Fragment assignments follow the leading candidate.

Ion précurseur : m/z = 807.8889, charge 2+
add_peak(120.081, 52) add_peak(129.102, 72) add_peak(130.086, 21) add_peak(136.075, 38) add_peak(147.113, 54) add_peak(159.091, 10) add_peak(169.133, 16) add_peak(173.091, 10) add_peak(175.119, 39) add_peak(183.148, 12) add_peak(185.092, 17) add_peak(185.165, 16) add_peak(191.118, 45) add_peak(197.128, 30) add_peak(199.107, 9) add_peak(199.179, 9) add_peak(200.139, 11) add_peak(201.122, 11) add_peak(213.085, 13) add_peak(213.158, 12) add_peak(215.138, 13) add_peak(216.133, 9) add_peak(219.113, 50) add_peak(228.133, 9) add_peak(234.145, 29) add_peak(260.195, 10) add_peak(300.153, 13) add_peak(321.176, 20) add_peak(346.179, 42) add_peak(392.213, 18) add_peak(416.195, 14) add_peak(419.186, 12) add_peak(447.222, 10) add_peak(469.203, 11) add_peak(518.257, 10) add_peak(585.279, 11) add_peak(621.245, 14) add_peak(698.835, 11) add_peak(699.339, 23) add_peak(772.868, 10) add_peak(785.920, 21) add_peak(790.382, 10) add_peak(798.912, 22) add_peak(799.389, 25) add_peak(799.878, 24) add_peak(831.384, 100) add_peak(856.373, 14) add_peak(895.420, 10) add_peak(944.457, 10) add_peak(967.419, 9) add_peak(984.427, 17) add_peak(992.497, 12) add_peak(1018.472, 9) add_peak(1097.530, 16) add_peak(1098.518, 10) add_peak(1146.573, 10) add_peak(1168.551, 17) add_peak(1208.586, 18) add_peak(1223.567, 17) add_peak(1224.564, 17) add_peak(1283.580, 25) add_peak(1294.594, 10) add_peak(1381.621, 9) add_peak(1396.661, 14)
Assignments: {"147.113": "y1", "234.145": "y2", "321.176": "y3", "392.213": "y4", "856.373": "y8", "984.427": "y9", "1097.530": "y10", "1168.551": "y11", "1283.580": "y12", "1396.661": "y13", "698.835": "y13++", "219.113": "b2", "447.222": "b4", "518.257": "b5", "1223.567": "b11", "1294.594": "b12", "1381.621": "b13", "129.102": "y1-H2O", "130.086": "y1-NH3", "216.133": "y2-H2O", "967.419": "y9-NH3", "191.118": "a2", "799.389": "prec-NH3++", "300.153": "int LDA", "120.081": "F immonium", "1224.564": "b11 isotope"}
Assignment: AFLDALQNQAEASSK plus a sodium ion in place of a proton (+21.982 Da), site not determined
ID confidence: 90%
Other contenders: none in contention

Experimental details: Species in the dataset: Homo sapiens and Mus musculus. Proteolytic enzyme: trypsin. The instrument used was Q Exactive.